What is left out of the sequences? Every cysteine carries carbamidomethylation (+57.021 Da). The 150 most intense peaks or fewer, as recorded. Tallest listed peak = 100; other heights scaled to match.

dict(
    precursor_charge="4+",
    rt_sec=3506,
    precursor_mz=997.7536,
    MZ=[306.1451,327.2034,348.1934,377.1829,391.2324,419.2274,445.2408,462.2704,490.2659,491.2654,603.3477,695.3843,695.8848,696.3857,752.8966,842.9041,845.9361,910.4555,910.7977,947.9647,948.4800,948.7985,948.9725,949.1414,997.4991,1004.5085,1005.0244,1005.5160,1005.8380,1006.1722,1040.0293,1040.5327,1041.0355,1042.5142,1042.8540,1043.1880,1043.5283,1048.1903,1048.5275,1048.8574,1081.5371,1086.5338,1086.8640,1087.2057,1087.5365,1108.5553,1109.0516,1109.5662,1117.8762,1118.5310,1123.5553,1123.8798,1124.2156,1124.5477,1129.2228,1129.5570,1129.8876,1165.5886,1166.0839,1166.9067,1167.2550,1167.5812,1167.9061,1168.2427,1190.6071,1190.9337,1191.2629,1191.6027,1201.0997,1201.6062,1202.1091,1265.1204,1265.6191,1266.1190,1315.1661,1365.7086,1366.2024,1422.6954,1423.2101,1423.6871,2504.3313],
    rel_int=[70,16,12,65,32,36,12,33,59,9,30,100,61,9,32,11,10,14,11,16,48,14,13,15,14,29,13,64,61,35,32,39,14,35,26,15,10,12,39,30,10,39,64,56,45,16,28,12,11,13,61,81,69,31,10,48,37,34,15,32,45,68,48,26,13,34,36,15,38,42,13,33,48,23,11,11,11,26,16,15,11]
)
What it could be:
1) IAAYALQDQGLDTVQANHALGFADDQRDYGVAAQILR	very strong
Modifications: none | Chemical formula: C174H271N51O57 | Precursor error: -0.6 ppm | Share of listed intensity explained: 62% | Bonds covered: 18 of 36 | From protein: Multifunctional fusion protein (ribA, A0A0H3C6U2) | Precursor neutral mass: 3986.985 Da | Residues the ladder does not order: I1-Y4, G10-L11, T13-V14, G21-F22, A23-D24, Q26-R37
Fragment matches: 695.3843 y12^2+; 752.8966 y13^2+; 845.9361 y15^2+; 947.9647 y17^2+; 1004.5085 y18^2+; 1040.0293 y19^2+; 1108.5553 y20^2+; 1165.5886 y21^2+; 1201.0997 y22^2+; 1265.1204 y23^2+; 910.4555 y25^3+; 1422.6954 y26^2+; 948.7985 y26^3+; 1005.5160 y28^3+; 1048.1903 y29^3+; 1086.5338 y30^3+; 1129.2228 y31^3+; 1166.9067 y32^3+; 1190.6071 y33^3+; 419.2274 b4; 490.2659 b5; 603.3477 b6; 391.2324 a4; 462.2704 a5; 306.1451 AAY internal; 348.1934 YAL internal; 377.1829 AAYA internal; 491.2654 b5 M+1; 695.8848 y12^2+ M+1; 696.3857 y12^2+ M+2; 910.7977 y25^3+ M+1; 949.1414 y26^3+ M+1; 1040.5327 y19^2+ M+1; 1041.0355 y19^2+ M+2; 1048.5275 y29^3+ M+1; 1048.8574 y29^3+ M+2; 1086.8640 y30^3+ M+1; 1087.2057 y30^3+ M+2; 1087.5365 y30^3+ M+3; 1109.0516 y20^2+ M+1; 1166.0839 y21^2+ M+1; 1190.9337 y33^3+ M+1; 1191.2629 y33^3+ M+2; 1191.6027 y33^3+ M+3; 1201.6062 y22^2+ M+1; 1202.1091 y22^2+ M+2; 1265.6191 y23^2+ M+1; 1266.1190 y23^2+ M+2

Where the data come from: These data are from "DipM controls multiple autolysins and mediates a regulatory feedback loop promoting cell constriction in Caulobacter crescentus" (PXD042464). Sample source (organism): Caulobacter vibrioides. Sample conditions: strain: NA1000 derivative; material: cells; extract: anti-FLAG co-immunoprecipitation after formaldehyde crosslinking. Digestion of the proteins employed trypsin. Instrument and fragmentation method: Q Exactive Plus, HCD.